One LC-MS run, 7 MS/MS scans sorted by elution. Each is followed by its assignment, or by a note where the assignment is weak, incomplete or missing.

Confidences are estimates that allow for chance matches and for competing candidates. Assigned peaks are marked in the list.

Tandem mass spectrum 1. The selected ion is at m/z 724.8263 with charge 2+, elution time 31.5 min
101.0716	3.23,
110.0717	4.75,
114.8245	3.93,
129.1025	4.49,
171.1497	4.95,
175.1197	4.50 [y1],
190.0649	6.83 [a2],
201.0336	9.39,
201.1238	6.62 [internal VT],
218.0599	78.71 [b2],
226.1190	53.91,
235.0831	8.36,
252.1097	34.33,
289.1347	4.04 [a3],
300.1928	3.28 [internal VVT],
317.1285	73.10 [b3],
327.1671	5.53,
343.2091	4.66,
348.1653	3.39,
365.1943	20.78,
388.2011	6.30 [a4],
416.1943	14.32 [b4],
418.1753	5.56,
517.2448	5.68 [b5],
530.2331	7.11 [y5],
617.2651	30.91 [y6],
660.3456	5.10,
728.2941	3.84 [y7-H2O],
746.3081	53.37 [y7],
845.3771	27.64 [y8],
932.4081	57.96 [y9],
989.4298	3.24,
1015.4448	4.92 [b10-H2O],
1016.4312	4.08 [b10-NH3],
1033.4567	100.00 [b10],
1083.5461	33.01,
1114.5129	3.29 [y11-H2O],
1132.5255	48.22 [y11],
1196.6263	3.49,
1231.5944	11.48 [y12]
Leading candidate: GC(cam)VVTSVESNSN(-nh3)GR 50%; GC(cam)VVTSVESN(-nh3)SNGR 20%
Localization is not certain.

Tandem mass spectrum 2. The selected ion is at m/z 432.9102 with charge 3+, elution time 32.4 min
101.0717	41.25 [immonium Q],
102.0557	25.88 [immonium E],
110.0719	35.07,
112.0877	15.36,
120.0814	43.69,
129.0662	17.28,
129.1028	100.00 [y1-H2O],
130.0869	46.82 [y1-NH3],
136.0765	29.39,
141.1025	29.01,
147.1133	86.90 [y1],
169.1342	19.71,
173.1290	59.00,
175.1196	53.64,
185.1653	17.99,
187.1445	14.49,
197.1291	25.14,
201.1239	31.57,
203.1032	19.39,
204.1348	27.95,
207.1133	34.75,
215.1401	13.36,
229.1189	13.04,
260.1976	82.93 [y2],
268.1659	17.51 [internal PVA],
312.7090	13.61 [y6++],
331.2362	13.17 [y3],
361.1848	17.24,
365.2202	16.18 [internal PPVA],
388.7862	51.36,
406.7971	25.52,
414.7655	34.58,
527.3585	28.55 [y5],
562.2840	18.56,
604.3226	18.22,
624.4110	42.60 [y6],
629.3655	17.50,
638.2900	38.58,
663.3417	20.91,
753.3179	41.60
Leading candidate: (cam)-KEETQPPVALK 55%; K(cam)EETQPPVALK 10%
Localization is not certain.

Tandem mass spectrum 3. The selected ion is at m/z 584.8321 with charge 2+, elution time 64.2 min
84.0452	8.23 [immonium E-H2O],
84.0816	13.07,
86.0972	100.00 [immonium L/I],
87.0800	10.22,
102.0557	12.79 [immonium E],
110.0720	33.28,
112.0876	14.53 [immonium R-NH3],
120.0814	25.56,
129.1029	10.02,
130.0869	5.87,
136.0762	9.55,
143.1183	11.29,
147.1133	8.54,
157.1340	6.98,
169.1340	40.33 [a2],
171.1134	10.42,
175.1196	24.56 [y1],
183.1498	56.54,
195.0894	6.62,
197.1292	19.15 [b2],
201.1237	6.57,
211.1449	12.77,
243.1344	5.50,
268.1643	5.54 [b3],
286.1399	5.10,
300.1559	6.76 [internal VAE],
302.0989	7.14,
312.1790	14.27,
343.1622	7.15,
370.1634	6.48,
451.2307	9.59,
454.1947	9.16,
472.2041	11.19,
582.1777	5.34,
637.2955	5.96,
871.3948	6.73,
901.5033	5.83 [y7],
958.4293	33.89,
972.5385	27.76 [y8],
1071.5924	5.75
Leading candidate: PVAEEEILLR 65%

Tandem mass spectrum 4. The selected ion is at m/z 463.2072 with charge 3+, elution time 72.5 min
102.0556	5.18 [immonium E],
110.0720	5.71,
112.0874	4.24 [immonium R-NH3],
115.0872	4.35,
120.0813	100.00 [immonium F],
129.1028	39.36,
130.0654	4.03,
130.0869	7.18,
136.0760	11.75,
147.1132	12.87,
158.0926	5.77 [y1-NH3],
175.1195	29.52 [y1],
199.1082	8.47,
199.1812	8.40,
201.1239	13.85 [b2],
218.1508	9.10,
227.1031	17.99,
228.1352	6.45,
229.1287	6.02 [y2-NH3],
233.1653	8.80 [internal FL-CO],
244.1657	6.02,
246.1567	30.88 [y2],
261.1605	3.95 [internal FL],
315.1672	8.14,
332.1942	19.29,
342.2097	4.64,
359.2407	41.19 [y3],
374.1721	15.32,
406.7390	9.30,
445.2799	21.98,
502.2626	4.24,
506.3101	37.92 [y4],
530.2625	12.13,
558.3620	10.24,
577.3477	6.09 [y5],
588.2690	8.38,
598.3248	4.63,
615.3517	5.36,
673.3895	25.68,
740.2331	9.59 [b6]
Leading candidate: ISEIEDAAFLAR + an iron(III) ion in place of three protons (+52.911 Da) (site open) 90%

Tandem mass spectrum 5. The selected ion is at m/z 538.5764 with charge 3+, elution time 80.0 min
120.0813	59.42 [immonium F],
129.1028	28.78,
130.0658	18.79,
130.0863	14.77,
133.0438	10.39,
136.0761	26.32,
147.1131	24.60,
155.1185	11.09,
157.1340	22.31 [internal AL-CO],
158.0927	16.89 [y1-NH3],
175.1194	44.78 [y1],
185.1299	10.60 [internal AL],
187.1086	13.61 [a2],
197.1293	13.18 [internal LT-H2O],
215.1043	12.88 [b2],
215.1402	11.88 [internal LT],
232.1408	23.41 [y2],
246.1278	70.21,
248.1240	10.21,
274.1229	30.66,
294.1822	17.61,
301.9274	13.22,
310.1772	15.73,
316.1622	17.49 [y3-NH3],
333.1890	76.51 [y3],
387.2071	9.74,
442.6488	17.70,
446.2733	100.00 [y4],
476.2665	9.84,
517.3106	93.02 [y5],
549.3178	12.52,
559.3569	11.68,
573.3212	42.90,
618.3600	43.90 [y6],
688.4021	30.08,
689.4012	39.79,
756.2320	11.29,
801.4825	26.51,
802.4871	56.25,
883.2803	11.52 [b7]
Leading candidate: VDFPQDQLTALTGR plus an iron(III) ion in place of three protons (+52.911 Da), site not determined 90%

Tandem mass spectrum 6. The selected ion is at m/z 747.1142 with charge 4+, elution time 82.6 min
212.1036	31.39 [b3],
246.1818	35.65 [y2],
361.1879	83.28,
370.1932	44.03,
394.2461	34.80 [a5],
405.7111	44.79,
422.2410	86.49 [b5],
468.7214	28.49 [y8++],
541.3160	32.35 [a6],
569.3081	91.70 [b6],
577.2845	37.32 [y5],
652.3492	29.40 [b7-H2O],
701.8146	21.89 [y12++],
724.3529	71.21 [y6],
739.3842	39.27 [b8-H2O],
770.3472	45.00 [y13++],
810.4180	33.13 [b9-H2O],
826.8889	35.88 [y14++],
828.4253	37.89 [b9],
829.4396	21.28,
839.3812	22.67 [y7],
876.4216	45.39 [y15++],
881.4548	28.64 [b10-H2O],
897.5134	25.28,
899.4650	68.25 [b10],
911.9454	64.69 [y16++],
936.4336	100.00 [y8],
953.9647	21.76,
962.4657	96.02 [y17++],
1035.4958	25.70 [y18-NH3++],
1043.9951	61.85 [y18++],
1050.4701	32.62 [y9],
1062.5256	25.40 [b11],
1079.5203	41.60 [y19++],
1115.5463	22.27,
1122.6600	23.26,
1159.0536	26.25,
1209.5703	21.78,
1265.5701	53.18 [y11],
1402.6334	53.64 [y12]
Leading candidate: PGGPLFTSAAYTAVLHHSQNPDFSDEVK 99%

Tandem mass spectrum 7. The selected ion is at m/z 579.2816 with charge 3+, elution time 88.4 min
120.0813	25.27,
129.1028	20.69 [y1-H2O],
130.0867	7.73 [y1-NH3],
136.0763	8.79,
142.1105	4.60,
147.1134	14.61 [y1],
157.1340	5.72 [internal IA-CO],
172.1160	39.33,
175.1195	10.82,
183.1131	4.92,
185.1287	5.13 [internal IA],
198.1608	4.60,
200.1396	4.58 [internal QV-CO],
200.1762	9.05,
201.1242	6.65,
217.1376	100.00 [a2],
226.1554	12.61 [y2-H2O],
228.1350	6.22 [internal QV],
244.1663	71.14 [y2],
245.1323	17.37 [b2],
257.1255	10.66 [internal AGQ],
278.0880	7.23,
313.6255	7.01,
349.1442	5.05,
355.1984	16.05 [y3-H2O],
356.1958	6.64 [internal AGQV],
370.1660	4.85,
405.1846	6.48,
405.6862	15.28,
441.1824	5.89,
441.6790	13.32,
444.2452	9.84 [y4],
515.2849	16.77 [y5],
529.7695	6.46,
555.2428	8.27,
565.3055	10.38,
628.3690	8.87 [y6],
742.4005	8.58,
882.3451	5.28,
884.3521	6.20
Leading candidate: MIAGQVLDINLAAEPK with an iron(III) ion in place of three protons (+52.911 Da) (unlocalised) 40%

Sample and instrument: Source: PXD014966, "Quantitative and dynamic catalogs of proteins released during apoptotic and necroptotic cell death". The analysed material came from Homo sapiens. Recorded for this sample: time: 7 h; method: label-free. Proteolysis was carried out with trypsin. Fragmentation mode: HCD.